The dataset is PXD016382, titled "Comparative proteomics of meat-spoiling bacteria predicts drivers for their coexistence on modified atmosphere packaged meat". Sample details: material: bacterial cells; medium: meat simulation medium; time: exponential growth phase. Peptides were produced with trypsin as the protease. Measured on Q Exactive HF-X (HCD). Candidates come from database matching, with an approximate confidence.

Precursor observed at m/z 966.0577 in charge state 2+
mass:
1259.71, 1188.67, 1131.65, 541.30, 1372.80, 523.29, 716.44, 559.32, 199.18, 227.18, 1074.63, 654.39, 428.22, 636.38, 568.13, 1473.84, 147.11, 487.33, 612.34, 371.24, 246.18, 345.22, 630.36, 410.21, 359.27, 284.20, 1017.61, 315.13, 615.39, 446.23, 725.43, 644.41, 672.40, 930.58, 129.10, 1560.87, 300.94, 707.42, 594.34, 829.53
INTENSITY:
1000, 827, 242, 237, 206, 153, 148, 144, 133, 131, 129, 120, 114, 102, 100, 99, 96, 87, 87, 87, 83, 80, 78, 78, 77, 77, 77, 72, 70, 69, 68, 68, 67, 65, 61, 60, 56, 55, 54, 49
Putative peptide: LLGSSTIAGGGSTLTQQLVK, 99%
Modified residues: none
Molecular formula: C83H147N23O29
Calculated mass: 1930.0735 Da
Precursor mass error: +14.2 ppm
Matched intensity: 82%
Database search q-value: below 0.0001
Neutral mass: 1930.101 Da
Fragment ions: 129.10: y1-H2O | 147.11: y1 | 199.18: a2 | 227.18: b2 | 246.18: y2 | 284.20: b3 | 359.27: y3 | 371.24: b4 | 487.33: y4 | 541.30: b6-H2O | 559.32: b6 | 615.39: y5 | 630.36: y13++ | 644.41: a7 | 654.39: b7-H2O | 672.40: b7 | 716.44: y6 | 725.43: b8-H2O | 829.53: y7 | 930.58: y8 | 1017.61: y9 | 1074.63: y10 | 1131.65: y11 | 1188.67: y12 | 1259.71: y13 | 1372.80: y14 | 1473.84: y15 | 1560.87: y16